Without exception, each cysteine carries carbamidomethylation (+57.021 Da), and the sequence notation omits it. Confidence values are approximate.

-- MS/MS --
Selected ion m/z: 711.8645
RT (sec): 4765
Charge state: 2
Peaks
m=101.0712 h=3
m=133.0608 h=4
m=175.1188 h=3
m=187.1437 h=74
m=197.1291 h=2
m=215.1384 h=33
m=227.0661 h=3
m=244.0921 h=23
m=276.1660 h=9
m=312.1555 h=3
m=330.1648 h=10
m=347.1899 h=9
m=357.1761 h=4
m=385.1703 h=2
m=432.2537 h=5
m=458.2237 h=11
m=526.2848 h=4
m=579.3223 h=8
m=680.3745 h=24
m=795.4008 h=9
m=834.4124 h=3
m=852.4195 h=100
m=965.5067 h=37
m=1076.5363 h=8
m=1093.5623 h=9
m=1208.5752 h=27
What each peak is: {"y8": 852.4195, "a2": 187.1437, "y9": 965.5067, "b2": 215.1384, "y11": 1208.5752, "y6": 680.3745, "int DQ": 244.0921, "b4": 458.2237, "b3": 330.1648, "y7": 795.4008, "y10": 1093.5623, "y2": 276.1660, "y10-17": 1076.5363, "y5": 579.3223, "y4": 432.2537, "int LDQ": 357.1761, "b3-18": 312.1555, "Q immonium": 101.0712, "y1": 175.1188, "y8-18": 834.4124, "b2-18": 197.1291}
Top hit: TLDQIGDTFGVTR, probability 99%
Modified residues: none | Molecular formula: C61H99N17O22 | Precursor error: -0.4 ppm | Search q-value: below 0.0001

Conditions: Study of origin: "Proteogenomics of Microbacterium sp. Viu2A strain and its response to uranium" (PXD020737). The specimen is from Microbacterium sp. Digestion enzyme: trypsin. Instrument: Q Exactive HF.